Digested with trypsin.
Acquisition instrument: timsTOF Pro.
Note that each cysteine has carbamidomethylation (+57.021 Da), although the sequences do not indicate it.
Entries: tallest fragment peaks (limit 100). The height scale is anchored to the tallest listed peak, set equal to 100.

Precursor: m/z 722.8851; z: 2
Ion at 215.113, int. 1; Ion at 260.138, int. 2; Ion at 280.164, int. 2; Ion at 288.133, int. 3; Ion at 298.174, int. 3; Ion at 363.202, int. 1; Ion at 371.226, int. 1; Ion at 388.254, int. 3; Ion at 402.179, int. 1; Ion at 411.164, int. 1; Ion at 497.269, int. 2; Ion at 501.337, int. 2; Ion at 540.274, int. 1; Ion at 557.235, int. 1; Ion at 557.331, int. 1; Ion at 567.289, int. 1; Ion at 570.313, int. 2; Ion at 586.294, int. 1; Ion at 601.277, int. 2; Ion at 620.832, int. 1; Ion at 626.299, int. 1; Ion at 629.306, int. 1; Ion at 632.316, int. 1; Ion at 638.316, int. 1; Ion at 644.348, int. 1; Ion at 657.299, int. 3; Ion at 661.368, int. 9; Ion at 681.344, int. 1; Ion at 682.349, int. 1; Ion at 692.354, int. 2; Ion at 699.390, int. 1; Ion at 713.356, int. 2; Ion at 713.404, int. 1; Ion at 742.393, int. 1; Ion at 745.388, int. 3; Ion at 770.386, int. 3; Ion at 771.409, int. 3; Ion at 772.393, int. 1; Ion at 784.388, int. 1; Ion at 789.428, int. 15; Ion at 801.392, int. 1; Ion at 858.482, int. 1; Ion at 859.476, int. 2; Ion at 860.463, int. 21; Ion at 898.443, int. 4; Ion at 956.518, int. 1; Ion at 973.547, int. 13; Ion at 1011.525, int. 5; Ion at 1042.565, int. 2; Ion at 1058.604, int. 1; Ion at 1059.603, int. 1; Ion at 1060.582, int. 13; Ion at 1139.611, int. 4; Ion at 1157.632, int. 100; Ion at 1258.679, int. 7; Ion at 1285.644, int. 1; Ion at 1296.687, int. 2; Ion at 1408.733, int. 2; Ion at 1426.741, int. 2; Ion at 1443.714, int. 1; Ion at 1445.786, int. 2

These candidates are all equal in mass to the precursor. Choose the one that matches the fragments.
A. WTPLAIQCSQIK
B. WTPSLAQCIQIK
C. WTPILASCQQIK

B, namely WTPSLAQCIQIK. The b and y ion matches total 5 for A, 10 for B and 5 for C.

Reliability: very strong, 99%
Assigned peaks:
| m/z | ion |
|---|---|
| 388.25 | y3 |
| 501.34 | y4 |
| 661.37 | y5 |
| 789.43 | y6 |
| 860.46 | y7 |
| 973.55 | y8 |
| 1060.58 | y9 |
| 1157.63 | y10 |
| 1258.68 | y11 |
| 288.13 | b2 |
| 371.23 | y3-NH3 |
| 644.35 | y5-NH3 |
| 772.39 | y6-NH3 |
| 956.52 | y8-NH3 |
| 1042.57 | y9-H2O |
| 1139.61 | y10-H2O |
| 570.31 | y10-H2O++ |
| 620.83 | y11-H2O++ |
| 567.29 | b5-H2O |
| 260.14 | a2 |
| 280.16 | int(PSL-H2O) |
| 298.17 | int(PSL) |
| 402.18 | int(QCI) |
| 497.27 | int(PSLAQ) |
| 657.30 | int(PSLAQC) |